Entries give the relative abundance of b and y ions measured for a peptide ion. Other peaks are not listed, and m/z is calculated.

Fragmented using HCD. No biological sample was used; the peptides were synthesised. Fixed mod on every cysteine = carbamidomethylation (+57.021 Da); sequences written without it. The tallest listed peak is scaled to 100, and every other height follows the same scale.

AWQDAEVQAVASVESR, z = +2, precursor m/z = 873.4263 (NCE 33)
• 175.119, 50 y1
• 258.124, 40 b2
• 262.151, 44 y2
• 386.182, 8 b3
• 391.194, 20 y3
• 501.209, 11 b4
• 577.294, 25 y5
• 648.331, 52 y6
• 747.400, 28 y7
• 818.437, 50 y8
• 946.495, 100 y9
• 1045.564, 45 y10
• 1174.606, 27 y11
• 1245.643, 11 y12
• 1360.670, 20 y13

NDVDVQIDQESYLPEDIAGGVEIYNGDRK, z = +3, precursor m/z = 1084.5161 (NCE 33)
• 147.113, 9 y1
• 230.077, 89 b2
• 303.214, 33 y2
• 329.146, 60 b3
• 444.173, 69 b4
• 475.262, 100 y4
• 543.241, 22 b5
• 671.299, 11 b6
• 784.384, 10 b7

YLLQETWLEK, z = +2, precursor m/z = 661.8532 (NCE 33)
• 147.113, 19 y1
• 276.155, 20 y2
• 277.155, 87 b2
• 389.239, 24 y3
• 390.239, 8 b3
• 467.237, 1 y7++
• 518.297, 2 b4
• 523.779, 3 y8++
• 575.319, 27 y4
• 647.340, 1 b5
• 676.366, 35 y5
• 805.409, 58 y6
• 933.468, 54 y7
• 934.467, 21 b7
• 1046.552, 100 y8
• 1047.551, 46 b8
• 1159.636, 14 y9

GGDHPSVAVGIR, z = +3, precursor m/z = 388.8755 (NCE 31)
• 115.050, 2 b2
• 175.119, 35 y1
• 222.650, 6 y4++
• 276.114, 5 b6++
• 288.203, 7 y2
• 325.648, 1 b7++
• 345.224, 100 y3
• 351.219, 1 y7++
• 367.136, 8 b4
• 399.745, 1 y8++
• 444.293, 50 y4
• 464.189, 2 b5
• 468.275, 1 y9++
• 515.330, 28 y5
• 525.788, 2 y10++
• 551.221, 12 b6
• 554.299, 1 y11++
• 614.398, 1 y6
• 650.289, 28 b7
• 701.430, 1 y7
• 721.326, 39 b8
• 798.483, 3 y8
• 820.395, 1 b9

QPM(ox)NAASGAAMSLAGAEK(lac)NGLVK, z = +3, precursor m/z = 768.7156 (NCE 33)
• 147.113, 33 y1
• 226.119, 6 b2
• 246.181, 16 y2
• 359.265, 4 y3
• 416.287, 11 y4
• 529.796, 4 y10++
• 530.330, 18 y5
• 558.234, 25 b5
• 629.271, 8 b6
• 716.303, 5 b7
• 730.446, 23 y6
• 773.325, 18 b8
• 844.362, 35 b9
• 859.488, 25 y7
• 915.399, 41 b10
• 930.525, 23 y8
• 987.547, 100 y9
• 1058.584, 67 y10
• 1133.471, 8 b12
• 1171.668, 11 y11
• 1258.700, 12 y12

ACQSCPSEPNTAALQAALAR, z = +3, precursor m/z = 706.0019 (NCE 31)
• 175.119, 100 y1
• 232.075, 40 b2
• 246.156, 18 y2
• 359.240, 15 y3
• 360.134, 31 b3
• 371.732, 14 y7++
• 430.277, 30 y4
• 447.166, 15 b4
• 501.314, 90 y5
• 607.196, 23 b5
• 629.373, 84 y6
• 663.362, 23 y13++
• 742.457, 62 y7
• 791.281, 7 b7
• 813.494, 73 y8
• 884.531, 35 y9
• 920.324, 15 b8
• 942.965, 24 y18++
• 985.579, 15 y10
• 1099.622, 11 y11
• 1325.717, 5 y13

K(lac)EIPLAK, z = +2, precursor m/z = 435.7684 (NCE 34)
• 147.113, 36 y1
• 214.647, 1 y4++
• 218.150, 50 y2
• 330.166, 62 b2
• 331.234, 11 y3
• 428.287, 100 y4
• 443.250, 41 b3
• 540.303, 10 b4
• 541.371, 33 y5
• 653.387, 3 b5
• 670.413, 17 y6
• 724.424, 1 b6

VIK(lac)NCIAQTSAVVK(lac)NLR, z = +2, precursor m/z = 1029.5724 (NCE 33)
• 175.119, 54 y1
• 213.160, 32 b2
• 288.203, 8 y2
• 402.246, 9 y3
• 413.276, 28 b3
• 527.319, 7 b4
• 602.362, 30 y4
• 701.430, 23 y5
• 800.499, 14 y6
• 871.536, 17 y7
• 958.568, 42 y8
• 1059.616, 52 y9
• 1187.674, 56 y10
• 1258.711, 100 y11
• 1371.795, 30 y12